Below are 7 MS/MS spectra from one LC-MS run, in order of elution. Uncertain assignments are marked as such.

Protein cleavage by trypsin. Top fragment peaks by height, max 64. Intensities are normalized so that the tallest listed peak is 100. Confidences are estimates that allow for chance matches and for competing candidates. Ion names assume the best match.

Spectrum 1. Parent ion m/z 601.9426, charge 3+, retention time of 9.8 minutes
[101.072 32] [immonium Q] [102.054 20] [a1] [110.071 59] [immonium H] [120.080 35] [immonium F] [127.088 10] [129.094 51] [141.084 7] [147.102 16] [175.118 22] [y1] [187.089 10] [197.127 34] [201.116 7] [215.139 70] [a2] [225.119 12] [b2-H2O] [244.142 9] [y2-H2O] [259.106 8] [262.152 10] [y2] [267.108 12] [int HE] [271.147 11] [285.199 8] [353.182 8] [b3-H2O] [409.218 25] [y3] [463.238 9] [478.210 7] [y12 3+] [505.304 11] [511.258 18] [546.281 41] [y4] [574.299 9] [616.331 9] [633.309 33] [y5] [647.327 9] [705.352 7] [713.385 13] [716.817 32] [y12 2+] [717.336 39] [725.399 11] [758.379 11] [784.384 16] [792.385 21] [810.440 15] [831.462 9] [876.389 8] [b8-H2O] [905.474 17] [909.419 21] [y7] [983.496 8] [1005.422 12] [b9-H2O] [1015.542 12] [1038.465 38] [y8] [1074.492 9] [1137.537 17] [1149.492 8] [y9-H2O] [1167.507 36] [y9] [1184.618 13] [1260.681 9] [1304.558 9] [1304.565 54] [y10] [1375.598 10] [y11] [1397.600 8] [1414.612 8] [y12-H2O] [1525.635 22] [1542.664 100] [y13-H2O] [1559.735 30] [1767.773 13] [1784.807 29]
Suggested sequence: EIQGAHEEEFSHFSR isolated at M+1
Match probability: 99%
Alternatives: nothing close
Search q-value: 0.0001

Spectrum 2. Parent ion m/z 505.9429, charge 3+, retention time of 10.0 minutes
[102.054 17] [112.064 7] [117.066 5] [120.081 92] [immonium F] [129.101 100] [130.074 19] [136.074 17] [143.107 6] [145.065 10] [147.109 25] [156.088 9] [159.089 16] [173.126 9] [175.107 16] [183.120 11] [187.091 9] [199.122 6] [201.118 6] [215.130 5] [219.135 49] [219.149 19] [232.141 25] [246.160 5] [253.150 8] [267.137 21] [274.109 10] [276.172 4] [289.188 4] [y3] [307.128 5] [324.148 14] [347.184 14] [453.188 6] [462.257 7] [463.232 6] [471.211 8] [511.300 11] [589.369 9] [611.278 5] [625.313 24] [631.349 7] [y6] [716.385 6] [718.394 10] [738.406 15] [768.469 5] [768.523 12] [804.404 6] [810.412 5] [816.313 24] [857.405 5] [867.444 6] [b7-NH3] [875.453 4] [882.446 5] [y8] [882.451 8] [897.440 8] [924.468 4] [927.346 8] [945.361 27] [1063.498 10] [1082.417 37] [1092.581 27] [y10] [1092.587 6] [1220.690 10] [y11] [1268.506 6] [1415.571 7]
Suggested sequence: FFKPLNHVQDAAK isolated at M+1
Match probability: 75%
Alternatives: nothing close

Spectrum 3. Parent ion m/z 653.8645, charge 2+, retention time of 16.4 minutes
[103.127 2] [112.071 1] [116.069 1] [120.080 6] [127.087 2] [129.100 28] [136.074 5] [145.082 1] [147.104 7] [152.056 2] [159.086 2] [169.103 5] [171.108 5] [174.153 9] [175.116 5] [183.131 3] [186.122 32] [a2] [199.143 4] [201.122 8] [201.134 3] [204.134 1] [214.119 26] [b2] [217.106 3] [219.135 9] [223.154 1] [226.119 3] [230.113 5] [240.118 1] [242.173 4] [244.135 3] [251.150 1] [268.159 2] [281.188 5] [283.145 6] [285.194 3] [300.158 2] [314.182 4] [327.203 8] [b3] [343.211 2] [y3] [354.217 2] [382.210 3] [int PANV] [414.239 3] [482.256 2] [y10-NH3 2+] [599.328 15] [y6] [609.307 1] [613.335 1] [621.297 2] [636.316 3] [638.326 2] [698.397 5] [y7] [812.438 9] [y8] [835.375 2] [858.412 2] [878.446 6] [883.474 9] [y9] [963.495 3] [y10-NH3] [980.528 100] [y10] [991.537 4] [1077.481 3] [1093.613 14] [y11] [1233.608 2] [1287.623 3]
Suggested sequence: NVLPANVGQAPAR
Match probability: 99%
Alternatives: nothing close
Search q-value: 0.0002

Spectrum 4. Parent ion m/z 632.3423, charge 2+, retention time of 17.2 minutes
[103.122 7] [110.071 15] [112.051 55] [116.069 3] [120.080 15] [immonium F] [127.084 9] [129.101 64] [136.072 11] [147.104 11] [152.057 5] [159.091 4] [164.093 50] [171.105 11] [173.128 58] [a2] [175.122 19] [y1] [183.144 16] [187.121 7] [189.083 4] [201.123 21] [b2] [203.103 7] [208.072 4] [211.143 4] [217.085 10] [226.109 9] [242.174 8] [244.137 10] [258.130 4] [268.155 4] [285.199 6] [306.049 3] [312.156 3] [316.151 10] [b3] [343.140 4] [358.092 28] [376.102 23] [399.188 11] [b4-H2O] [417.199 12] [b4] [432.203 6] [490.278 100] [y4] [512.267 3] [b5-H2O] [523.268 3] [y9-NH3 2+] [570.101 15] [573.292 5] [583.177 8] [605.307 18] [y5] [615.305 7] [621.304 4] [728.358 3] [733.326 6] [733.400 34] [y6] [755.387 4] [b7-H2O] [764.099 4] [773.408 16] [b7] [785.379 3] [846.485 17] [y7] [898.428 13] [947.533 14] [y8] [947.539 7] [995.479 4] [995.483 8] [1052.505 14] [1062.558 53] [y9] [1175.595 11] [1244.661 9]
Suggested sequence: SIDTLKDPAFR isolated at M+1
Match probability: 99%
Alternatives: nothing close
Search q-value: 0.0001

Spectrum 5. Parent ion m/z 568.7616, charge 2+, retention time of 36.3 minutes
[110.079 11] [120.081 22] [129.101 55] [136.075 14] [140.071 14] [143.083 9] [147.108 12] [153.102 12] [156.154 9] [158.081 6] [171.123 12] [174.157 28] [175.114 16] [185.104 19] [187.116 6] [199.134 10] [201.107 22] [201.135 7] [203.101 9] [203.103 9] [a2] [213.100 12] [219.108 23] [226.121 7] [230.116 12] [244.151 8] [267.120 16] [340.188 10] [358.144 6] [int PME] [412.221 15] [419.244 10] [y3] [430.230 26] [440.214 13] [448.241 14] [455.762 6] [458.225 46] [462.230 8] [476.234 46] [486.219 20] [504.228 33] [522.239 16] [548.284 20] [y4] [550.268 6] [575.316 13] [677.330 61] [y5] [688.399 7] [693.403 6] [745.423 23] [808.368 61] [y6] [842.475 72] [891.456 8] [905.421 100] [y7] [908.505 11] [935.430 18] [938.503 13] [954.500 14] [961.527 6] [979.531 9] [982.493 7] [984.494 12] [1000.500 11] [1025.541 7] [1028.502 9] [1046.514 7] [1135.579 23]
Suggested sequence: ETPMEEIMR isolated at M+1
Match probability: 99%
Alternatives: nothing close
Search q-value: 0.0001

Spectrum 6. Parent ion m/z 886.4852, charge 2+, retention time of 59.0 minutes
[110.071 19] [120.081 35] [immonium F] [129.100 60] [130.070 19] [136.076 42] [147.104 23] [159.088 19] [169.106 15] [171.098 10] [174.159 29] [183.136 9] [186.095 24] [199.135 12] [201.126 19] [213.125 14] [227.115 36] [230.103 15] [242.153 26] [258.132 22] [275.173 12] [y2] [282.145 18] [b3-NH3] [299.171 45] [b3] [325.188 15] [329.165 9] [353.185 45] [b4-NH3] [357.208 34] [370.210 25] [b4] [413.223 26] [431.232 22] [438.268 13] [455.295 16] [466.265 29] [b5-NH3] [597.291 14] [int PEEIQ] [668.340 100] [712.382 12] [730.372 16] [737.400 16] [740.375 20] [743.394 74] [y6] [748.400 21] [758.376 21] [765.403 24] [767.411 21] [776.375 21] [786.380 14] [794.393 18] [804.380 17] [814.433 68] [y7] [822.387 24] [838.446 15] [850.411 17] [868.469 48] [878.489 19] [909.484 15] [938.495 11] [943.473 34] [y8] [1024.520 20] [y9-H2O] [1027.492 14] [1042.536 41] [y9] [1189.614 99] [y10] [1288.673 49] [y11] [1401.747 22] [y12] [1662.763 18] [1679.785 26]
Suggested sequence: QGLALVFVEAPEEIQK isolated at M+1
Match probability: 99%
Alternatives: nothing close
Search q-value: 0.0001

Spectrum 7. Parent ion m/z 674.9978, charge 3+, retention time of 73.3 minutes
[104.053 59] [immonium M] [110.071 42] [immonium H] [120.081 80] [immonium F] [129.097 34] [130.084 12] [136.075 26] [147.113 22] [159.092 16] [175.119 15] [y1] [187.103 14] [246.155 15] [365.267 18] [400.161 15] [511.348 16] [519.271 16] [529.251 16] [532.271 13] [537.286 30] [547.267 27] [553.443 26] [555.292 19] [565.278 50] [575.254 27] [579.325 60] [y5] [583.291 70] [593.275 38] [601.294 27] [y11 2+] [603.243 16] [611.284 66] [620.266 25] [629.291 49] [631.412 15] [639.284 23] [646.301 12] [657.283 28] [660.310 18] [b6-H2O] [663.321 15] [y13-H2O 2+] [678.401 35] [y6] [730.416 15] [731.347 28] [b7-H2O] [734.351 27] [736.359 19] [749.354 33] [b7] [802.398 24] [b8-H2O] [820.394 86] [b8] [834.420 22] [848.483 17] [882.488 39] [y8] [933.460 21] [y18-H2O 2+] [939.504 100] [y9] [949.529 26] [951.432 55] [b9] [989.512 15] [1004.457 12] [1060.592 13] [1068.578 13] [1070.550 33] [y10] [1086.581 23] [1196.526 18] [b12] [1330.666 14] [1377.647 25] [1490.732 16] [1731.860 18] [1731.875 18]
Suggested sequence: HPDNITAAMMGGFVGSFLR isolated at M+2
Match probability: 99%
Alternatives: nothing close
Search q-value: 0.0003